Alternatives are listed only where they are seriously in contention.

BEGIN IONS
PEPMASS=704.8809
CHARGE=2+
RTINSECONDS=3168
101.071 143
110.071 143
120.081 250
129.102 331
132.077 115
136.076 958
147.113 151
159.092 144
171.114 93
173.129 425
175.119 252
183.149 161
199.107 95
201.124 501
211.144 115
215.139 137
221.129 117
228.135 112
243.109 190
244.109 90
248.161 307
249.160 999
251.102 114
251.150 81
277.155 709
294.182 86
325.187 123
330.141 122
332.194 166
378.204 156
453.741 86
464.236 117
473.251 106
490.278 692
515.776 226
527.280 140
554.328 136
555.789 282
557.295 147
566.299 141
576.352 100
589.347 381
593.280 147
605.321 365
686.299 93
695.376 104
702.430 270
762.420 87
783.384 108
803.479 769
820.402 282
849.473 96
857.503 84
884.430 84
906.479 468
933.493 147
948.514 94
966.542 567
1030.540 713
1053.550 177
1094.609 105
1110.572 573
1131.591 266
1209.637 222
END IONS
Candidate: ISNQYTIVPAFR (0.99)
Modified residues: none; Elemental formula: C65H101N17O18; Monoisotopic mass: 1407.7510 Da; Error: -2.7 ppm; Observed mass: 1407.747 Da; Residues whose order the peaks leave open: I1-S2, P9-F11
Fragment matches:
101.071 → imm. Q
120.081 → imm. F
136.076 → imm. Y
173.129 → a2
175.119 → y1
201.124 → b2
330.141 → internal SNQ
378.204 → internal YTI
473.251 → y4-NH3
490.278 → y4
589.347 → y5
702.430 → y6
803.479 → y7
966.542 → y8
1094.609 → y9

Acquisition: Taxonomy: Maribacter sp. MAR_2009_72. Recorded for this sample: strain: MAR_2009_72 (DSM 29384); material: cells; medium: HaHa_100V with 0.3 g/L casamino acids; treatment: galactose; dose: 2 g/L; time: harvest at OD600 0.25. Proteins were proteolysed with trypsin. Instrument: Q Exactive HF, HCD.